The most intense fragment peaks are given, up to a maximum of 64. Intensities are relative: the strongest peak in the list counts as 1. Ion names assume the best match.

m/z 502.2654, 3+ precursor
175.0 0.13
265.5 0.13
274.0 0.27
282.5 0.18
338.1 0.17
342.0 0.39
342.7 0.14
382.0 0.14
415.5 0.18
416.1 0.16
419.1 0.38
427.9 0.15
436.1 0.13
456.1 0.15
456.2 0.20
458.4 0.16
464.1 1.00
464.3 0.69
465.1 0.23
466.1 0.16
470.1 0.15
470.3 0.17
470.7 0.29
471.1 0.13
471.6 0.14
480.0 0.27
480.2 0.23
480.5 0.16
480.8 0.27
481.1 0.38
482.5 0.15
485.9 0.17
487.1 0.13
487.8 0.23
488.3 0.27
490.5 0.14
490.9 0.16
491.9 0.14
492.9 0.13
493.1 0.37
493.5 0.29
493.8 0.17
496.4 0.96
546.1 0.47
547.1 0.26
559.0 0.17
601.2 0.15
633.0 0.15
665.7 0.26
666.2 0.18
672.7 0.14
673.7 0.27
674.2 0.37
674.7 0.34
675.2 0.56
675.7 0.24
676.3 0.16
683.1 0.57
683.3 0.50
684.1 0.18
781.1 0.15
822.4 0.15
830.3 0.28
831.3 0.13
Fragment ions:
- 175.0: y1+ +R
- 546.1: y3+ +K[Glutaryl]E
- 683.1: y4+ +H
- 342.0: y4++
- 830.3: y5+ +F
- 415.5: y5++
- 419.1: b1+ +[TMTpro]-N
- 675.2: b3+ +QQ
- 601.2: b6++ +FHK[Glutaryl]
- 665.7: b7++ +E
- 480.2: b5++ or y6++
- 496.4: precursor-H2O+++
- 831.3: y5+ isotope
Best candidate: [TMTpro]-NQQFHK[Glutaryl]ER
Reliability: probable, 90%
PTMs: a TMTpro tag on the N-terminus and glutarylation on K6
Elemental formula: C59[13C]7H102N18[15N]2O20
Monoisotopic mass: 1503.7755 Da
Matched intensity: 29%
Cleavages seen: 6 of 7
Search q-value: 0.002
Protein match: Non-POU domain-containing octamer-binding protein (NONO, Q15233)

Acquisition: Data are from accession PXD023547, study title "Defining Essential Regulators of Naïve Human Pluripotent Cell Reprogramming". Taxon: Homo sapiens. Recorded for this sample: material: pluripotent stem cell chromatin; extract: anti-PCGF3+5 chromatin immunoprecipitation (RIME). The protein sample was treated with trypsin for digestion. The instrument in this experiment was Orbitrap Fusion Lumos; ions were fragmented by CID. Fragment m/z values are accurate only to about 0.5.